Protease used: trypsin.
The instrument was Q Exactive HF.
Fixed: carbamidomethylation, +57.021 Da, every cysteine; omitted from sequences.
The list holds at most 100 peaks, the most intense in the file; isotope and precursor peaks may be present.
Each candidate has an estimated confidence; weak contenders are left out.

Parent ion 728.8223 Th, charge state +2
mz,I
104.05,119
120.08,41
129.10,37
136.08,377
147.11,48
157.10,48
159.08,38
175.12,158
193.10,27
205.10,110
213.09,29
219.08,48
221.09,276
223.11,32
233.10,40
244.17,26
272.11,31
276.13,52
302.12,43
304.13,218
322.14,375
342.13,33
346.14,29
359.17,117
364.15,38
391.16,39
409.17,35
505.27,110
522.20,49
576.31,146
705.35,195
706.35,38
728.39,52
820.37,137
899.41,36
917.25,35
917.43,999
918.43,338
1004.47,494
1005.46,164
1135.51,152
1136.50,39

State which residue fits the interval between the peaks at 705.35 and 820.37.
For a gap of 115.02, the match is aspartate (D), with residue mass 115.03.

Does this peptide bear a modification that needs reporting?
No.

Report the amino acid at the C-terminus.
R = arginine.

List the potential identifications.
YGTMSPDEASTAAR (0.99)

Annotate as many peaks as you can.
y1 175.12
y5 505.27
y6 576.31
y7 705.35
y8 820.37
y9 917.43
y10 1004.47
y11 1135.51
b2 221.09
b3 322.14
b3-H2O 304.13
b5-H2O 522.20
a2 193.10
GT internal 159.08
TM-CO internal 205.10
PD internal 213.09
MS internal 219.08
TM internal 233.10
imm M 104.05
imm Y 136.08
y7 iso1 706.35
y9 iso1 918.43
y10 iso1 1005.46

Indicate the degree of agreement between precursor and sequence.
The calculated value is m/z 728.8223, and the resulting error is 0.0 ppm.